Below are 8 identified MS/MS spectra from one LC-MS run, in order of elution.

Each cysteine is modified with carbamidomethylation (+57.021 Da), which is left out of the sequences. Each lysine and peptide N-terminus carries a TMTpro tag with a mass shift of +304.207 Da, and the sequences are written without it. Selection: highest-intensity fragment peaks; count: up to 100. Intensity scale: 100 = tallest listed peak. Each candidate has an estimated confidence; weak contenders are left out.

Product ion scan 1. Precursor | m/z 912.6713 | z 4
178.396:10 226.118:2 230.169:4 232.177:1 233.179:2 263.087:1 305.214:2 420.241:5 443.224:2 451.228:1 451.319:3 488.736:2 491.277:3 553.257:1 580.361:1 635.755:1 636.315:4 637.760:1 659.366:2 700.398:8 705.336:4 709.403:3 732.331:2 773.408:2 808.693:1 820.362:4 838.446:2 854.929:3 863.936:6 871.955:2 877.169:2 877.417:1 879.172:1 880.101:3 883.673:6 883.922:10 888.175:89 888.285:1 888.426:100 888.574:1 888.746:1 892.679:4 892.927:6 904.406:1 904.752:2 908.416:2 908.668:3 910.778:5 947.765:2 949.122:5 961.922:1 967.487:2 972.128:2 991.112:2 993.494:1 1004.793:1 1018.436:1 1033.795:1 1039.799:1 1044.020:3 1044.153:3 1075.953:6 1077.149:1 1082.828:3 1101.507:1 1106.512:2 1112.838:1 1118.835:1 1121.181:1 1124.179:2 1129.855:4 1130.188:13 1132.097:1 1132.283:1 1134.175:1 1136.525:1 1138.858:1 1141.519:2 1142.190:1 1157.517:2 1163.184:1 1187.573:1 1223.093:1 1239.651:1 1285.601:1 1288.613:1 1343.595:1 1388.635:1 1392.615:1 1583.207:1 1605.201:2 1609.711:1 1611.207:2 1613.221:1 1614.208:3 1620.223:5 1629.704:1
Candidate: DTDS[Phospho]DREAGTETGGENNDKEEEEK (confident)
Intensity explained: 63%; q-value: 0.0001; Precursor neutral mass: 3646.656 Da; Stretches of unproven order: T2-D3, R6-E7, G9-E11, G13-E15, N16-D18
Peaks accounted for: y1 +K at 451.319; y2 +E at 580.361; y3 +E at 709.403; y4 +E at 838.446; y5 +E at 967.487; y6++ +K at 700.398; y9++ +NND at 871.955; y12++ +GGE at 993.494; y13++ +T at 1044.020; y16++ +GTE at 1187.573; y17++ +A at 1223.093; y19+++ +RE at 910.778; y20+++ +D at 949.122; y21+++ +S[Phospho] at 1004.793; b1 +D at 420.241; b3 +TD at 636.315; b8++ at 637.760; b4-H3PO4 at 705.336; b5-H3PO4 at 820.362; b6-H3PO4++ at 488.736; b7-H3PO4++ at 553.257; b11-H3PO4++ at 732.331; b17-H3PO4++ at 1018.436; b18-H3PO4++ at 1075.953; prec-H3PO4++++ at 888.175; prec-NH3++++ at 908.416; intact tag at 305.214; prec-H3PO4++++ isotope at 888.426; prec-NH3++++ isotope at 908.668

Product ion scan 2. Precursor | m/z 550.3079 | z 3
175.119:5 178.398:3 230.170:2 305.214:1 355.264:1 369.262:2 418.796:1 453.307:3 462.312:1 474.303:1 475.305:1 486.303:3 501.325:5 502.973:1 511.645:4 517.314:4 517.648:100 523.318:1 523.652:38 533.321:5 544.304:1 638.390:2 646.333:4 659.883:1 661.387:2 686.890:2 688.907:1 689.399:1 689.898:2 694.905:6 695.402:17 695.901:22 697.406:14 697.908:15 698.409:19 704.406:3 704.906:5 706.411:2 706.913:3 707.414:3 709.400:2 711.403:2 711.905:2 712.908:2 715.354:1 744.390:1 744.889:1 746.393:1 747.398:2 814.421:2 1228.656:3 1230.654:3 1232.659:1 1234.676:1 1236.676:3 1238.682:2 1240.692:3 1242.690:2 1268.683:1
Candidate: KVS[Phospho]CPLTR (confident)
Intensity explained: 38%; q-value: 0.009; Precursor neutral mass: 1647.902 Da; Stretches of unproven order: P5-T7
Peaks accounted for: y1 +R at 175.119; y4 +PLT at 486.303; y5 +C at 646.333; b1++ +K at 369.262; b2++ +V at 418.796; y6-H3PO4 at 715.354; y7-H3PO4 at 814.421; b3-H3PO4++ at 453.307; b4-H3PO4++ at 533.321; b6-H3PO4++ at 638.390; b7-H3PO4++ at 688.907; prec-H3PO4+++ at 517.648; prec-H2O+++ at 544.304; intact tag at 305.214

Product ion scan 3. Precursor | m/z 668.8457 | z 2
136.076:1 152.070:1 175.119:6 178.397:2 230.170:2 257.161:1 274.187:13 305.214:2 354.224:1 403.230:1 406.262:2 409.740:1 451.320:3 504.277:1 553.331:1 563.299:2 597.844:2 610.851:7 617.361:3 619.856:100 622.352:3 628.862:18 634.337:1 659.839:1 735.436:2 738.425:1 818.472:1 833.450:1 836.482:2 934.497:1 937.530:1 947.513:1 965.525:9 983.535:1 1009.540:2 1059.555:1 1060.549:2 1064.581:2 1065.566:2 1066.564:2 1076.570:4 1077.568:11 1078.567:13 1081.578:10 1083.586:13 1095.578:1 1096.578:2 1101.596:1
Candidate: TFS[Phospho]LTEVR (confident)
Intensity explained: 57%; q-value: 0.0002; Precursor neutral mass: 1335.677 Da; Stretches of unproven order: none
Peaks accounted for: y1 +R at 175.119; y2 +V at 274.187; y3 +E at 403.230; y4 +T at 504.277; y5 +L at 617.361; b1 +T at 406.262; b2 +F at 553.331; y2-NH3 at 257.161; y7-H3PO4 at 833.450; b3-H3PO4 at 622.352; b4-H3PO4 at 735.436; b5-H3PO4 at 836.482; b6-H3PO4 at 965.525; prec-H3PO4++ at 619.856; prec-H2O++ at 659.839; intact tag at 305.214

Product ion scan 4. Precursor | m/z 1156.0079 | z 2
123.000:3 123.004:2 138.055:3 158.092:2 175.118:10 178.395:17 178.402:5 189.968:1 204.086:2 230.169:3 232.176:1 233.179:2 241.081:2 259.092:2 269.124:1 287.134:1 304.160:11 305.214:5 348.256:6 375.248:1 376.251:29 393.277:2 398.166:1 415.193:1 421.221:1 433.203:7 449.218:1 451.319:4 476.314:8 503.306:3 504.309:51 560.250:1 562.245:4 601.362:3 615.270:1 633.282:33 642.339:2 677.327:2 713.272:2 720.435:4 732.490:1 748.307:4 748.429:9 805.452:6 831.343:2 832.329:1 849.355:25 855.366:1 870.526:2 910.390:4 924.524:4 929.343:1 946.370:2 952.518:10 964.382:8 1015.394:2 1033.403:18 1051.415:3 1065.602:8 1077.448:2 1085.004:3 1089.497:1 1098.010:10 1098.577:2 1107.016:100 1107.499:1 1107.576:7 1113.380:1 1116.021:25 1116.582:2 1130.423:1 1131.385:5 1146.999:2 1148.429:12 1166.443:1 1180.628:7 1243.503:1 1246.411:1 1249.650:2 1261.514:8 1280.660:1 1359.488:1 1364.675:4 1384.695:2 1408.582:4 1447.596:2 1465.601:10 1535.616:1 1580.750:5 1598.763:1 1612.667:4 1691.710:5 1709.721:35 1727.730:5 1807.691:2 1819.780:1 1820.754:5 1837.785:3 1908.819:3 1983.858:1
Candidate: AQPFGFIDS[Phospho]DTDAEEER (confident)
Intensity explained: 76%; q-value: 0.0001; Precursor neutral mass: 2310.001 Da; Stretches of unproven order: none
Peaks accounted for: y1 +R at 175.118; y2 +E at 304.160; y3 +E at 433.203; y4 +E at 562.245; y5 +A at 633.282; y6 +D at 748.307; y7 +T at 849.355; y8 +D at 964.382; y9 +S[Phospho] at 1131.385; y10 +D at 1246.411; y11 +I at 1359.488; y15 at 1807.691; b1 +A at 376.251; b2 +Q at 504.309; b3 +P at 601.362; b4 +F at 748.429; b5 +G at 805.452; b6 +F at 952.518; b7 +I at 1065.602; b8 +D at 1180.628; y1-NH3 at 158.092; y2-NH3 at 287.134; y3-H2O at 415.193; y5-H2O at 615.270; y7-H2O at 831.343; y7-NH3 at 832.329; y8-H2O at 946.370; y9-H3PO4 at 1033.403; y9-H2O at 1113.380; y10-H3PO4 at 1148.429; y11-H3PO4 at 1261.514; y12-H3PO4 at 1408.582; y13-H3PO4 at 1465.601; y14-H3PO4 at 1612.667; y15-H3PO4 at 1709.721; y15-H3PO4++ at 855.366; y16-H3PO4 at 1837.785; b9-H3PO4 at 1249.650; b10-H3PO4 at 1364.675; b12-H3PO4 at 1580.750; a1 at 348.256; a2 at 476.314; a4 at 720.435; a6 at 924.524; prec-H3PO4++ at 1107.016; prec-H2O++ at 1146.999; internal EE-H2O at 241.081; internal EE at 259.092; internal PFGF at 449.218; internal PFGFID at 677.327; intact tag at 305.214

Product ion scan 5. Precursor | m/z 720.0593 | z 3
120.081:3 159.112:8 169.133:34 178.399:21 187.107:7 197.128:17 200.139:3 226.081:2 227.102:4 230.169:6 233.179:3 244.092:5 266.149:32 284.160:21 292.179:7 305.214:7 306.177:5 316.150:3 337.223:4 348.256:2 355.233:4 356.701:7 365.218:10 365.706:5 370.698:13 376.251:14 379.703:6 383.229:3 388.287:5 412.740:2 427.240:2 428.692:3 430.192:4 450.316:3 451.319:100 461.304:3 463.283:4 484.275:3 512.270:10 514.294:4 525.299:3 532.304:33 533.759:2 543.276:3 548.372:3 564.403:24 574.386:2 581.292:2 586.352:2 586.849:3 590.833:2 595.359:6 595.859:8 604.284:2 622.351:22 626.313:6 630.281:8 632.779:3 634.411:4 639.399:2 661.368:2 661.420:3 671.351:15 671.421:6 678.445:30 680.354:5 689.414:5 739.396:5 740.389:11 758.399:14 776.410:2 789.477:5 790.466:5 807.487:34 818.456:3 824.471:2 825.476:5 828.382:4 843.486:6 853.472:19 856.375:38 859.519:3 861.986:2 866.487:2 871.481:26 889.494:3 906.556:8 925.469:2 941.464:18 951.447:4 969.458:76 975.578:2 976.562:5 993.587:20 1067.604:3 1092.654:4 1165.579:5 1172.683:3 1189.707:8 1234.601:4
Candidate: ASS[Phospho]PELPVSVENIK (confident)
Intensity explained: 72%; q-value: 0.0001; Precursor neutral mass: 2157.156 Da; Stretches of unproven order: P4-E5
Peaks accounted for: y1 +K at 451.319; y2 +I at 564.403; y3 +N at 678.445; y4 +E at 807.487; y5 +V at 906.556; y6 +S at 993.587; y7 +V at 1092.654; y8 +P at 1189.707; y8++ at 595.359; b1 +A at 376.251; b2 +S at 463.283; b3 +S[Phospho] at 630.281; b5 +PE at 856.375; b6 +L at 969.458; b8 +PV at 1165.579; y3-NH3 at 661.420; y4-H2O at 789.477; y4-NH3 at 790.466; y6-H2O at 975.578; y6-NH3 at 976.562; y8-NH3 at 1172.683; y8-H2O++ at 586.352; y8-NH3++ at 586.849; b3-H3PO4 at 532.304; b5-H3PO4 at 758.399; b6-H3PO4 at 871.481; b6-H2O at 951.447; b8-H3PO4 at 1067.604; b9-H2O at 1234.601; a1 at 348.256; a5 at 828.382; a6 at 941.464; internal VS-CO at 159.112; internal PV-CO at 169.133; internal VS at 187.107; internal PV at 197.128; internal EN-H2O at 226.081; internal PE at 227.102; internal EN at 244.092; internal PVS-H2O at 266.149; internal PVS at 284.160; internal SVE at 316.150; internal PVSV at 383.229; internal SVEN at 430.192; internal PVSVE at 512.270; internal PVSVEN at 626.313; intact tag at 305.214; y8++ isotope at 595.859

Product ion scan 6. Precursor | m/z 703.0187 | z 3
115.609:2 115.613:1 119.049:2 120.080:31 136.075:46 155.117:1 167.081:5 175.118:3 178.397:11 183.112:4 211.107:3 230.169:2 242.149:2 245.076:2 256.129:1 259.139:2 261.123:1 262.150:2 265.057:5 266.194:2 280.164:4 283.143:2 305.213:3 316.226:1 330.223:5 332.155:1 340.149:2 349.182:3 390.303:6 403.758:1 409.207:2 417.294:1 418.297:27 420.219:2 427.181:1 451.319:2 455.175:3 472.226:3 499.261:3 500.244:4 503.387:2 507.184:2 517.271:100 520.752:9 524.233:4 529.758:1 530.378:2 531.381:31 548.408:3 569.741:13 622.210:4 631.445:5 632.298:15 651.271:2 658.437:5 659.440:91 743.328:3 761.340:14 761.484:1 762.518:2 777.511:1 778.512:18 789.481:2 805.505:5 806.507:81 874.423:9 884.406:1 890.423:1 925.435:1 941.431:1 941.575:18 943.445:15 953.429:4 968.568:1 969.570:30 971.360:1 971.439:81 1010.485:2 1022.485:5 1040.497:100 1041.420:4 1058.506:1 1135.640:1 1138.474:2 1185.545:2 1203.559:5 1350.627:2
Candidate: LLQFYPS[Phospho]LEDPASSR (confident)
Intensity explained: 80%; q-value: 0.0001; Precursor neutral mass: 2106.034 Da; Stretches of unproven order: none
Peaks accounted for: y1 +R at 175.118; y2 +S at 262.150; y3 +S at 349.182; y4 +A at 420.219; y5 +P at 517.271; y5++ at 259.139; y6 +D at 632.298; y7 +E at 761.340; y8 +L at 874.423; y9 +S[Phospho] at 1041.420; y10 +P at 1138.474; y10++ at 569.741; y11++ +Y at 651.271; b1 +L at 418.297; b2 +L at 531.381; b3 +Q at 659.440; b4 +F at 806.507; b5 +Y at 969.570; y3-NH3 at 332.155; y5-H2O at 499.261; y5-NH3 at 500.244; y7-H2O at 743.328; y9-H3PO4 at 943.445; y9-H3PO4++ at 472.226; y10-H3PO4 at 1040.497; y10-H3PO4++ at 520.752; y11-H3PO4 at 1203.559; y12-H3PO4 at 1350.627; b4-NH3 at 789.481; b7-H3PO4 at 1135.640; a1 at 390.303; a2 at 503.387; a3 at 631.445; a4 at 778.512; a5 at 941.575; internal LQ at 242.149; internal ED at 245.076; internal PAS at 256.129; internal YP at 261.123; internal PS[Phospho] at 265.057; internal PS[Phospho]LE at 507.184; internal PS[Phospho]LED at 622.210; immonium F at 120.080; immonium Y at 136.075; intact tag at 305.213

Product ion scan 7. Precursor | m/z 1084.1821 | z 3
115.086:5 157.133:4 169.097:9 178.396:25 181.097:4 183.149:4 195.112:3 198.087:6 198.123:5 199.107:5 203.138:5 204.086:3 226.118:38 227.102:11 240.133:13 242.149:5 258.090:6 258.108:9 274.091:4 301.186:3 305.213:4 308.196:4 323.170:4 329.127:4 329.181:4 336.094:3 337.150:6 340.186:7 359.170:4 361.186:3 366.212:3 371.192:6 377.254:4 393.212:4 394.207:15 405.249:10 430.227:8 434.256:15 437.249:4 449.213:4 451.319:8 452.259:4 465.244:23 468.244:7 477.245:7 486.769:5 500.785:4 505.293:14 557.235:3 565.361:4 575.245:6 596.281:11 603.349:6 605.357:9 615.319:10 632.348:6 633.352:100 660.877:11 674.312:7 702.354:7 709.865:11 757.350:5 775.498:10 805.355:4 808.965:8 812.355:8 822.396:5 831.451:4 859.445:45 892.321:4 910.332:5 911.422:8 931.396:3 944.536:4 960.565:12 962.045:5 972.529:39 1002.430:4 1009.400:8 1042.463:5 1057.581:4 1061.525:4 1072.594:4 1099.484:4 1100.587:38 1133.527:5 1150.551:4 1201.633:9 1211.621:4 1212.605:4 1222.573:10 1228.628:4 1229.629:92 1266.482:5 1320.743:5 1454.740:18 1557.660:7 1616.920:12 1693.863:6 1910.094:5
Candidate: EAQPELQEPQPAAPGT[Phospho]PGGFSEVMGSALA (fairly confident)
Intensity explained: 62%; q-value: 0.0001; Precursor neutral mass: 3249.524 Da; Stretches of unproven order: P4-E5, P9-Q10, P11-A13, P14-T16, P17-A27, L28-A29
Peaks accounted for: y2 +LA at 203.138; y13 at 1222.573; y16 +PGT[Phospho] at 1557.660; b1 +E at 434.256; b2 +A at 505.293; b3 +Q at 633.352; b5 +PE at 859.445; b6 +L at 972.529; b7 +Q at 1100.587; b8 +E at 1229.629; b10 +PQ at 1454.740; b13 +PAA at 1693.863; b8-H2O at 1211.621; b8-NH3 at 1212.605; a3 at 605.357; a5 at 831.451; a6 at 944.536; a7 at 1072.594; a8 at 1201.633; internal PA at 169.097; internal QP-CO at 198.123; internal PE-CO at 199.107; internal QP at 226.118; internal PE at 227.102; internal PAA at 240.133; internal LQ at 242.149; internal QE at 258.108; internal PQP at 323.170; internal GSAL at 329.181; internal PGT[Phospho] at 336.094; internal PEL at 340.186; internal PGGF at 359.170; internal ELQ at 371.192; internal PQPA at 394.207; internal PQPAA at 465.244; internal QPEL at 468.244; internal PGGFSE at 575.245; intact tag at 305.213

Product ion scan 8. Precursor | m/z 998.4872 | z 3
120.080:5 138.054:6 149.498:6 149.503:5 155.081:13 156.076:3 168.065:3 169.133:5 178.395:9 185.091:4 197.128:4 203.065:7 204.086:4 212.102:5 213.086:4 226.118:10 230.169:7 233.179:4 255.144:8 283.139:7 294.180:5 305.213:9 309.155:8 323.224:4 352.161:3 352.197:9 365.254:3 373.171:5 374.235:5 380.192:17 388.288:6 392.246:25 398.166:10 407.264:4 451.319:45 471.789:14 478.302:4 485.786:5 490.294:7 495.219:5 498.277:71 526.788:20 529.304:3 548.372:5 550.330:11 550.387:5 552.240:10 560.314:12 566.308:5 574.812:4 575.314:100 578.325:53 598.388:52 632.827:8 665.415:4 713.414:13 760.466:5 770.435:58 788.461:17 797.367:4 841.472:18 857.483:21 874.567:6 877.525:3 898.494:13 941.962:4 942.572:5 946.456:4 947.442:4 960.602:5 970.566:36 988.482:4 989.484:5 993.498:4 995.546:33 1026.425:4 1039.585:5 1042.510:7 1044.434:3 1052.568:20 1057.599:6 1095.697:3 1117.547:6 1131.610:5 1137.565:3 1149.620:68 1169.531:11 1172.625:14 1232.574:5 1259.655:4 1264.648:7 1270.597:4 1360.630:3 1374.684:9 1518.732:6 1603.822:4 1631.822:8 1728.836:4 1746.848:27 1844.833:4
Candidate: SWPLS[Phospho]ISDSDSGLDPGPGAGDFK (confident)
Intensity explained: 77%; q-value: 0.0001; Precursor neutral mass: 2992.440 Da; Stretches of unproven order: P3-L4, S5-D8, S9-L13
Peaks accounted for: y1 +K at 451.319; y2 +F at 598.388; y3 +D at 713.414; y4 +G at 770.435; y5 +A at 841.472; y6 +G at 898.494; y7 +P at 995.546; y7++ at 498.277; y8 +G at 1052.568; y8++ at 526.788; y9 +P at 1149.620; y9++ at 575.314; y10 +D at 1264.648; y10++ at 632.827; b1 +S at 392.246; b2 +W at 578.325; b4 +PL at 788.461; b8 at 1270.597; b14 at 1844.833; y9-H2O at 1131.610; y9-H2O++ at 566.308; b2-H2O at 560.314; b5-H3PO4 at 857.483; b6-H3PO4 at 970.566; b7-H3PO4 at 1057.599; b7-H2O at 1137.565; b8-H3PO4 at 1172.625; b9-H3PO4 at 1259.655; b10-H3PO4 at 1374.684; b12-H3PO4 at 1518.732; b13-H3PO4 at 1631.822; b14-H3PO4 at 1746.848; a2 at 550.330; a4 at 760.466; internal PG at 155.081; internal DP-CO at 185.091; internal SD at 203.065; internal GPG at 212.102; internal DP at 213.086; internal PGA at 226.118; internal GPGA at 283.139; internal PGPG at 309.155; internal DSGL at 373.171; internal PGPGA at 380.192; internal PGAGD at 398.166; immonium F at 120.080; intact tag at 305.213

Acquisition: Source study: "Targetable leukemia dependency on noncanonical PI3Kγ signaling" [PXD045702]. The sample was prepared from Homo sapiens. The study examines the dependency of acute leukemia cells on noncanonical PI3Kγ signaling, including PAK1 as a substrate, and the effects of the PI3Kγ inhibitor eganelisib. These runs are two injections of one TMTpro-18plex multiplexed phosphopeptide-enriched sample, so the conditions are mixed within each run. Experimental condition: extract: phosphopeptide enrichment (Fe-NTA). Protein cleavage by trypsin. Fragmentation: HCD; instrument: Orbitrap Fusion Lumos.